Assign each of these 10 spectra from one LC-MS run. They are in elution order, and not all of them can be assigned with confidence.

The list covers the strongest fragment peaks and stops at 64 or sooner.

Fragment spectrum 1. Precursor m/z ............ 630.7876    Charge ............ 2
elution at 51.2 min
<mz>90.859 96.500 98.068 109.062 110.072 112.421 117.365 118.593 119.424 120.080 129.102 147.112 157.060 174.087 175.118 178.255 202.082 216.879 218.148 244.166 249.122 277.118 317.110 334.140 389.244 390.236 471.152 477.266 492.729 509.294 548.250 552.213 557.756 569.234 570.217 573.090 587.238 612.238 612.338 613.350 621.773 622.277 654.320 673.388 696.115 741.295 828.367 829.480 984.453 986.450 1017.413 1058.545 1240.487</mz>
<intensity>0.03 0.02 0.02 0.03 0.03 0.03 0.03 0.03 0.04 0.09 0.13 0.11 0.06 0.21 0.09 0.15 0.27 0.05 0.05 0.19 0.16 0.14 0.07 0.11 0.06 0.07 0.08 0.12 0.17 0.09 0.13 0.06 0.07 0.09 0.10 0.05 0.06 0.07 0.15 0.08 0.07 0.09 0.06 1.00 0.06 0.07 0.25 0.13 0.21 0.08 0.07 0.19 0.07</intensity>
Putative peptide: FEGVC[+71.0371]HDGTPK
Confidence: strong
Peak assignments: 110.072: immonium H, 120.080: immonium F, 129.102: y1-H2O, 147.112: y1, 244.166: y2, 249.122: a2, 277.118: b2, 334.140: b3, 492.729: y9²⁺, 548.250: y10-H2O²⁺, 622.277: p-NH3²⁺, 654.320: y6, 828.367: y7, 984.453: y9, 1017.413: b9

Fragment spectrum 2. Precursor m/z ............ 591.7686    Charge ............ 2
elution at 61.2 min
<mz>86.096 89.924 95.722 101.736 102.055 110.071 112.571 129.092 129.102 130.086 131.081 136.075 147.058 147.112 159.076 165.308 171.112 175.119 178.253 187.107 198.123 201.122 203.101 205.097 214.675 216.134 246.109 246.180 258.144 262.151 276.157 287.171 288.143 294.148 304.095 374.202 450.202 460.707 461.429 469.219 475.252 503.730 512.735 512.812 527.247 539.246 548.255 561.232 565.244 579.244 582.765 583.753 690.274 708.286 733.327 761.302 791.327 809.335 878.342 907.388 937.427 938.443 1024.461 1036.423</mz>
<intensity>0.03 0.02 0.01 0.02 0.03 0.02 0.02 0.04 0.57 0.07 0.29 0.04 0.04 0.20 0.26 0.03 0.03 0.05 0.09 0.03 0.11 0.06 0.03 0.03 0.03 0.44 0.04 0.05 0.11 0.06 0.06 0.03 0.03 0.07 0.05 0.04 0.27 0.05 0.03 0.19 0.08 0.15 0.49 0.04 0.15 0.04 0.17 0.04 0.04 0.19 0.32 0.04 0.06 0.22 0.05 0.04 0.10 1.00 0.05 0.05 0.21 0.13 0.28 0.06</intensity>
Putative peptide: SASKTEEC[+71.0371]EK
Confidence: strong
Peak assignments: 102.055: immonium E, 129.102: y1-H2O, 130.086: y1-NH3, 131.081: a2, 147.112: y1, 159.076: b2, 198.123: int SK-H2O, 216.134: int SK, 246.109: b3, 258.144: y2-H2O, 276.157: y2, 287.171: int ASK, 304.095: int EC[+71.0371], 374.202: b4, 450.202: y3, 460.707: y7-NH3²⁺, 469.219: y7²⁺, 475.252: b5, 503.730: y8-H2O²⁺, 512.735: y8²⁺, 539.246: y9-H2O²⁺, 548.255: y9²⁺, 561.232: y4-H2O, 579.244: y4, 582.765: p-H2O²⁺, 690.274: y5-H2O, 708.286: y5, 733.327: b7, 791.327: y6-H2O, 809.335: y6, 907.388: b8, 937.427: y7, 1024.461: y8, 1036.423: b9

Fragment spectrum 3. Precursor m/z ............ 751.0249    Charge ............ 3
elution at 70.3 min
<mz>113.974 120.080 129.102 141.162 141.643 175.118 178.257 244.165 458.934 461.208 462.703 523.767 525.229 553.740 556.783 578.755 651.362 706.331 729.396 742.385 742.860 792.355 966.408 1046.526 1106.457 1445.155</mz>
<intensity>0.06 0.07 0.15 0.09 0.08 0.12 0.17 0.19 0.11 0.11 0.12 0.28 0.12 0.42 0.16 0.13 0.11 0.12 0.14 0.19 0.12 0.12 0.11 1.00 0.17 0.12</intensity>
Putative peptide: M(+15.99)HHEQLEQGVPGDNVGFNVK
Confidence: weak
Peak assignments: 120.080: immonium F, 129.102: y1-H2O, 523.767: y10²⁺, 525.229: b8²⁺, 553.740: b9²⁺, 792.355: b6, 1046.526: y10, 1106.457: b9

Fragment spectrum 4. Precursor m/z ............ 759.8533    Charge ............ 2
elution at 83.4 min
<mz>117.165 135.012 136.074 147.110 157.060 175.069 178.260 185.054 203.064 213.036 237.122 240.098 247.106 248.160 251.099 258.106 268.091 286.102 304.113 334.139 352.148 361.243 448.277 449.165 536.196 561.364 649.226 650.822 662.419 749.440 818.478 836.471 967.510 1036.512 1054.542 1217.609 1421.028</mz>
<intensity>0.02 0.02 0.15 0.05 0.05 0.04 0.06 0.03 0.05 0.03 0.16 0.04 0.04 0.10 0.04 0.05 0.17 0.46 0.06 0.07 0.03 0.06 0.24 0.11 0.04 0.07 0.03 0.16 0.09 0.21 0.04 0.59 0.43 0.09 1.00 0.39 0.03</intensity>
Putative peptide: DST(-18.01)YSM(+15.99)SSTLSLTK
Confidence: weak
Also possible: DSTYS(-18.01)M(+15.99)SSTLSLTK, very weak; DS(-18.01)TYSM(+15.99)SSTLSLTK, very weak
The peaks do not settle the modification site.
Peak assignments for the first candidate: 136.074: immonium Y, 147.110: y1, 175.069: a2, 185.054: b2-H2O, 203.064: b2, 247.106: int T(-18.01)Y, 248.160: y2, 258.106: a3, 268.091: b3-H2O, 286.102: b3, 334.139: int ST(-18.01)Y, 361.243: y3, 448.277: y4, 449.165: b4, 536.196: b5, 561.364: y5, 749.440: y7, 836.471: y8

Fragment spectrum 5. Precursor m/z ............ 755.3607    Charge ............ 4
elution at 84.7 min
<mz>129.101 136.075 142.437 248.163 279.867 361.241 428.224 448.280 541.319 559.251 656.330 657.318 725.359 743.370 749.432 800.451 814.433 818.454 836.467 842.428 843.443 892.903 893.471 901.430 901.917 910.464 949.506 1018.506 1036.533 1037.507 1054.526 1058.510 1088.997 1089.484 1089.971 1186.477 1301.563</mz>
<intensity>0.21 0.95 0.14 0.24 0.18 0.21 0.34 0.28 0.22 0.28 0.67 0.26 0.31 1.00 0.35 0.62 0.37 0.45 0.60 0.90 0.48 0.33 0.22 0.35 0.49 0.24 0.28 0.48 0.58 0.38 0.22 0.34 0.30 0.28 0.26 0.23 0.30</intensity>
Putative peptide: unassigned

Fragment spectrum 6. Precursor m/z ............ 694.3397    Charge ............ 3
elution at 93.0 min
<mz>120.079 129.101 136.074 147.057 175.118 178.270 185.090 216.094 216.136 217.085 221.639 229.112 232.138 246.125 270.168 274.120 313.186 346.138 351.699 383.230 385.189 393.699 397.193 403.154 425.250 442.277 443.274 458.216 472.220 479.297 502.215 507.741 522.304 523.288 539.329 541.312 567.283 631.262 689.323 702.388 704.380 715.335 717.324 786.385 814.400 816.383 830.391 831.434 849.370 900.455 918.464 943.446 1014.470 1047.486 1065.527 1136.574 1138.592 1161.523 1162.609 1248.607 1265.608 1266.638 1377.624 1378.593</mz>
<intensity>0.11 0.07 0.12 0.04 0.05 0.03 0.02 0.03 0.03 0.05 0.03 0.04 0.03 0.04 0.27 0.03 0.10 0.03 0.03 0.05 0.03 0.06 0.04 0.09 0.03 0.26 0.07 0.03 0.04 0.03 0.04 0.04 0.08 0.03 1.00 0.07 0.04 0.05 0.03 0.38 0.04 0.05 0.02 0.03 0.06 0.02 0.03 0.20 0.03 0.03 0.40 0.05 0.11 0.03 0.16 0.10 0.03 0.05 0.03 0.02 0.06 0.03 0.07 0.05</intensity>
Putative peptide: unassigned

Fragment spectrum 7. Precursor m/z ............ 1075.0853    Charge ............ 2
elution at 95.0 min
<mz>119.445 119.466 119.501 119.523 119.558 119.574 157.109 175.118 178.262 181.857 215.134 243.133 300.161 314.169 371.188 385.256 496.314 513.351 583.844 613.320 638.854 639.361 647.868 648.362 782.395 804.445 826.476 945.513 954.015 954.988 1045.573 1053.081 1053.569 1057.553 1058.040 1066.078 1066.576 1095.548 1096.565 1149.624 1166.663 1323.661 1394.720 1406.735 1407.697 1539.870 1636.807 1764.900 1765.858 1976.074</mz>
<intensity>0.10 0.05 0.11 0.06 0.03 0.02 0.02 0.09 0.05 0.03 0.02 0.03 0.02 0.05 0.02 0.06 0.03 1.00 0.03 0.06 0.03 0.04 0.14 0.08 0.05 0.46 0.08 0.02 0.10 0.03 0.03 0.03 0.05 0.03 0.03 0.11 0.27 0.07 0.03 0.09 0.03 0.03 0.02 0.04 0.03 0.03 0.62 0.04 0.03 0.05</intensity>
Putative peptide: LEAIDAIEQPSRPTDKPLR
Confidence: very strong
Elemental formula: C93H157N27O31
Precursor error: +1.0 ppm
Peak assignments: 157.109: y1-H2O, 175.118: y1, 243.133: b2, 314.169: b3, 385.256: y3, 513.351: y4, 583.844: y10²⁺, 613.320: b6, 638.854: y11-H2O²⁺, 639.361: y11-NH3²⁺, 647.868: y11²⁺, 804.445: y14²⁺, 826.476: y7, 945.513: y17-NH3²⁺, 954.015: y17²⁺, 1066.078: p-H2O²⁺, 1066.576: p-NH3²⁺, 1149.624: y10-NH3, 1166.663: y10, 1406.735: y12-NH3, 1636.807: b15, 1764.900: b16

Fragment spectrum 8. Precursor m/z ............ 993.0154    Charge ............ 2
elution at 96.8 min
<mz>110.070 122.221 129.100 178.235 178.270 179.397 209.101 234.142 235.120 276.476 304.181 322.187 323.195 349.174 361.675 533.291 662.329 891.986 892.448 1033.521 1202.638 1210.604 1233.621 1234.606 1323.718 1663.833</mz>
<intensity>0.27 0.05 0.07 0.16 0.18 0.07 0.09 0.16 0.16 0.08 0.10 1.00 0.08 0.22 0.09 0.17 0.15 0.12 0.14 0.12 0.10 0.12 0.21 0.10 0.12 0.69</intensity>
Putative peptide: IAHPSFVSIEEIEAIDSK
Confidence: strong
Elemental formula: C89H141N21O30
Precursor error: +0.5 ppm
Peak assignments: 110.070: immonium H, 129.100: y1-H2O, 209.101: int AH, 234.142: y2, 235.120: int HP, 304.181: b3-H2O, 322.187: b3, 349.174: y3, 533.291: y5, 662.329: y6, 892.448: y16-NH3²⁺, 1033.521: y9, 1210.604: b11, 1233.621: y11, 1323.718: b12, 1663.833: y15

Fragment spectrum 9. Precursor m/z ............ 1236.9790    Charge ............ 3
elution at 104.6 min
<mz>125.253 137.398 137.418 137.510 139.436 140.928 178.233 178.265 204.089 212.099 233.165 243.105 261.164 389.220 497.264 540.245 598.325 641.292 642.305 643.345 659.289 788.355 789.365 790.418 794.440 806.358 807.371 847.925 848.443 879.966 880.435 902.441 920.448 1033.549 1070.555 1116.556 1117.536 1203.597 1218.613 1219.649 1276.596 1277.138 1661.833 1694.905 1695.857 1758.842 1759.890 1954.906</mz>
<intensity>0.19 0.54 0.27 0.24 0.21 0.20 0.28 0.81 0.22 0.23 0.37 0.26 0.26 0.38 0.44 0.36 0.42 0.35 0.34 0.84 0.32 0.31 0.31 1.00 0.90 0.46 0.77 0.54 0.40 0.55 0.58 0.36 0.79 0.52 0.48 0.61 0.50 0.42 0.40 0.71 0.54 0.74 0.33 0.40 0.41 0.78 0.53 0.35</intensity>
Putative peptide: FLQNSNLGGIIPTVNGKPVPPM(+15.99)LTSPNDFPNWVK picked at isotope +1
Confidence: very weak
Also possible: FLQNSNLGGIIPTVN(+0.98)GKPVPPM(+15.99)LTSPNDFPNWVK, very weak
Deamidation and a 13C precursor both add about 1 Da.
Peak assignments for the first candidate: 233.165: a2, 261.164: b2, 389.220: b3, 643.345: y5, 790.418: y6, 920.448: y16-H2O²⁺, 1033.549: y18-NH3²⁺, 1070.555: y19²⁺, 1116.556: y9, 1203.597: y10, 1218.613: y22-H2O²⁺, 1661.833: y14, 1758.842: y15

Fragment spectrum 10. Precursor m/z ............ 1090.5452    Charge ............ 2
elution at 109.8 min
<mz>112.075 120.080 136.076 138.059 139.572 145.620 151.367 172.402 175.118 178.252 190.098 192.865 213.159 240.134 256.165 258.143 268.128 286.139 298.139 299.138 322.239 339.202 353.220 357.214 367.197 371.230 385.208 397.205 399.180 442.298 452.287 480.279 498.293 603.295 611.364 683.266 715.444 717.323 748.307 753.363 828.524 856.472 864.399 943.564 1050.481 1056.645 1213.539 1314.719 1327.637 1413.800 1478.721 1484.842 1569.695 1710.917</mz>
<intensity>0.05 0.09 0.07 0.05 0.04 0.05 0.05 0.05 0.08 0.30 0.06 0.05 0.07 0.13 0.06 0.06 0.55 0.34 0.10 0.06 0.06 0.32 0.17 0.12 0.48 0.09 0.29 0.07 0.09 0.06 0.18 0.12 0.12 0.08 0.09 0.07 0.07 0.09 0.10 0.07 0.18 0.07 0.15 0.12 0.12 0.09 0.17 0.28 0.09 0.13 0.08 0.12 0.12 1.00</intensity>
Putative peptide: (+27.99)-EKVLLDQIYWFNHFSNV
Confidence: moderate
Also possible: EK(+27.99)VLLDQIYWFNHFSNV, very weak
The peaks do not settle the modification site.
Peak assignments for the first candidate: 120.080: immonium F, 136.076: immonium Y, 258.143: a2, 268.128: b2-H2O, 286.139: b2, 357.214: a3, 367.197: b3-H2O, 385.208: b3, 399.180: int FNH, 480.279: b4-H2O, 498.293: b4, 603.295: y5, 717.323: y6, 864.399: y7, 1050.481: y8, 1213.539: y9, 1569.695: y12

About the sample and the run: Sample conditions: organism: Saccharomyces cerevisiae. The peptides come from proteins digested with trypsin. For these spectra the fragmentation method was HCD.